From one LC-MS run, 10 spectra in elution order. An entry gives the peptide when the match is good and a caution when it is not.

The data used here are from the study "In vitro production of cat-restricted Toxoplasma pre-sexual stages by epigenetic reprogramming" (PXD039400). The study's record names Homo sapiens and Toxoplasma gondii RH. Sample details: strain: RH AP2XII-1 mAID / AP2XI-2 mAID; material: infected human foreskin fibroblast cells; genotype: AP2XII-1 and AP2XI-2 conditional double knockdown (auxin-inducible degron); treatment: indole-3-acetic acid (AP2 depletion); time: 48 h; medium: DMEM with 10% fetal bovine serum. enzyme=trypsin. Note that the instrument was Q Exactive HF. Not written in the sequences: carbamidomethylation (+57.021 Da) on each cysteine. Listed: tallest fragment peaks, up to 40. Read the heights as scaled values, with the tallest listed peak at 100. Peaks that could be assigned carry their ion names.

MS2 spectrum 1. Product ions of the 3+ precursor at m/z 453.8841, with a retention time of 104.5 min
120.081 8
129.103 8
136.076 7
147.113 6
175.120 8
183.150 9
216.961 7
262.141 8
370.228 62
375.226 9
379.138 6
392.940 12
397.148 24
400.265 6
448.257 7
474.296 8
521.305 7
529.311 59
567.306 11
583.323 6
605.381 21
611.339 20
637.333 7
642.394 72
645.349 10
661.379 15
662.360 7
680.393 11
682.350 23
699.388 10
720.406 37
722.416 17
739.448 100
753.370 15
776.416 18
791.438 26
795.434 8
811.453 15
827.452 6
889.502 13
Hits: no reliable match

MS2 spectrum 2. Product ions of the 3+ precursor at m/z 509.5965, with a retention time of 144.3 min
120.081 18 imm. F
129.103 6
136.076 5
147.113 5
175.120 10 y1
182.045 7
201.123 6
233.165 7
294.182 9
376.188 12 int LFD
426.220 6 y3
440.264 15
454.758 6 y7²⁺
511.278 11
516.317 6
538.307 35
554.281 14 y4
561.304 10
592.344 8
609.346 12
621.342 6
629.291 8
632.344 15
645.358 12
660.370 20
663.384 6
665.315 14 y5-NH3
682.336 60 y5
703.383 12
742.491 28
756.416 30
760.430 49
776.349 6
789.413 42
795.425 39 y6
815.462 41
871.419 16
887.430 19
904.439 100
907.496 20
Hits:
1. GGELFDLIQQNHR	98%
Intensity explained: 24%; From protein: non-specific serine/threonine protein kinase (BN1205_069410, V4YXF7)

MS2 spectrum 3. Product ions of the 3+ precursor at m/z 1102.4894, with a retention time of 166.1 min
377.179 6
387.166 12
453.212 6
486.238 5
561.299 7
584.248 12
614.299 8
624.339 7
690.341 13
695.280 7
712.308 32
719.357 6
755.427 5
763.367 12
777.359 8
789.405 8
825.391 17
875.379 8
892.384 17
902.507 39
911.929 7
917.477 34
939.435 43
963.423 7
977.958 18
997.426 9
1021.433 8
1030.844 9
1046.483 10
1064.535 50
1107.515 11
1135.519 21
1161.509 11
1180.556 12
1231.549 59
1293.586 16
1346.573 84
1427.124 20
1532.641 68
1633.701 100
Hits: unknown

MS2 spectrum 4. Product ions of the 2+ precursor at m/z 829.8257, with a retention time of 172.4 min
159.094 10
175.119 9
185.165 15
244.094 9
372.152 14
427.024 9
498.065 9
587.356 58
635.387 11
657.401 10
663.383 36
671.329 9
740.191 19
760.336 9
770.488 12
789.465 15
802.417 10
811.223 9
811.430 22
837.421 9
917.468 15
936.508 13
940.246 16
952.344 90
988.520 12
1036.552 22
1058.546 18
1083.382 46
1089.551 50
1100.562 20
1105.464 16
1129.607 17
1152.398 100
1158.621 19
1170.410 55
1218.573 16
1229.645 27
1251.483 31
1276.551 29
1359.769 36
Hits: unknown

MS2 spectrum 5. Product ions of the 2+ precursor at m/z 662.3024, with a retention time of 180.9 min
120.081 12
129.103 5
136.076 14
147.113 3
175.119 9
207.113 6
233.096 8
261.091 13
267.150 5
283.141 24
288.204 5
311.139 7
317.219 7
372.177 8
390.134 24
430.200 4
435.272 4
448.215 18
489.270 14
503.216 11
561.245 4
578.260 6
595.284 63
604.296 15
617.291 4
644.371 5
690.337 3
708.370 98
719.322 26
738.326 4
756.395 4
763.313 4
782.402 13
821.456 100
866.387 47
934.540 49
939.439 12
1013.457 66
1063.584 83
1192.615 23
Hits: no reliable match
Part of the spectrum fits: MEELLIFGSER [z=2] - y1 175.119, b2 261.091, b3 390.134, y4 448.215, b4 503.216, y5 595.284, y6 708.370, y7 821.456, y8 934.540, y9 1063.584, y10 1192.615

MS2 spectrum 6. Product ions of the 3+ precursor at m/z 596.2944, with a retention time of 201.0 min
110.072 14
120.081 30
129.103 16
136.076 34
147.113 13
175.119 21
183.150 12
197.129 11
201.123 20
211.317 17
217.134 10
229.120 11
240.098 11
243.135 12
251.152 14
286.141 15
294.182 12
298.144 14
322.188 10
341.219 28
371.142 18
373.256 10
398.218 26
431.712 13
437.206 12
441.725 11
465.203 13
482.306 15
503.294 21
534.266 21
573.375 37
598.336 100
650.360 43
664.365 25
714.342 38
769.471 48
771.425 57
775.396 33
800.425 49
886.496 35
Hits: unidentified

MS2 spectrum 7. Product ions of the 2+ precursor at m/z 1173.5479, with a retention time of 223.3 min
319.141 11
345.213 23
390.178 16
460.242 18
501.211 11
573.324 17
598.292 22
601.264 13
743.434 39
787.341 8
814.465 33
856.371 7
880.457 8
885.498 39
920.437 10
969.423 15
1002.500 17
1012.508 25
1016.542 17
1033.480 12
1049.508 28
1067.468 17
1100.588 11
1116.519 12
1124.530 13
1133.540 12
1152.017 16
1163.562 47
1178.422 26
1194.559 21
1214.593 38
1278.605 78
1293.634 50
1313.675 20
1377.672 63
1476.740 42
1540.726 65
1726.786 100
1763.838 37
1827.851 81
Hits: none found
Part of the spectrum fits: GFNAQTGEYVDM[+15.9949]MAAGIIDPTK [z=2] - b3 319.141, y3 345.213, b4 390.178, y4 460.242, y5 573.324, y7 743.434, y8 814.465, y10 1016.542, y12 1278.605, y13 1377.672, y17 1827.851

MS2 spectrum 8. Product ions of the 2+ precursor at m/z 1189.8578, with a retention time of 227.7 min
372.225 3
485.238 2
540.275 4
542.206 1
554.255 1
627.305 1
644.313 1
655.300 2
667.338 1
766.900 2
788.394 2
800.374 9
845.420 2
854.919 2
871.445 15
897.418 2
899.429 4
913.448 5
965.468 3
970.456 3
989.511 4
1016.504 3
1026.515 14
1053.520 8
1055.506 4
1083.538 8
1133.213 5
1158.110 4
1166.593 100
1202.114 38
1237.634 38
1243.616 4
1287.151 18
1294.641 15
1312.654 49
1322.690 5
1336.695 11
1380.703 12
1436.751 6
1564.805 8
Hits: unassigned

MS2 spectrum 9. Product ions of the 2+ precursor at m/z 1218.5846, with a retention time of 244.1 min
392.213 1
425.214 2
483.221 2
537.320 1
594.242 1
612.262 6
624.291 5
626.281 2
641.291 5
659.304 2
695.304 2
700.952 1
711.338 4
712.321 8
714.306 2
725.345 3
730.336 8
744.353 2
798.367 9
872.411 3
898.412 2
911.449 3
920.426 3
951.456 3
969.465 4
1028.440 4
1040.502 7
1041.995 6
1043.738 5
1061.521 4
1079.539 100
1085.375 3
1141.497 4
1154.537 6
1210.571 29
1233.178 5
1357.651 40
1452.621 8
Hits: unidentified

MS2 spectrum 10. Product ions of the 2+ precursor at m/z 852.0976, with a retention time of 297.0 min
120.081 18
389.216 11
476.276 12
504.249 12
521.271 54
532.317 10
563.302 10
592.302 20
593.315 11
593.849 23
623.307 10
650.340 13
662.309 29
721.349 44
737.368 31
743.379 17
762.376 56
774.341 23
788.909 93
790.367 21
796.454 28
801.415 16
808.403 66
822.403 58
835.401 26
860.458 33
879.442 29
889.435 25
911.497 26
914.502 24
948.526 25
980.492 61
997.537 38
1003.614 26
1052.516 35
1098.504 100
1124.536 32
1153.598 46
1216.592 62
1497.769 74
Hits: unassigned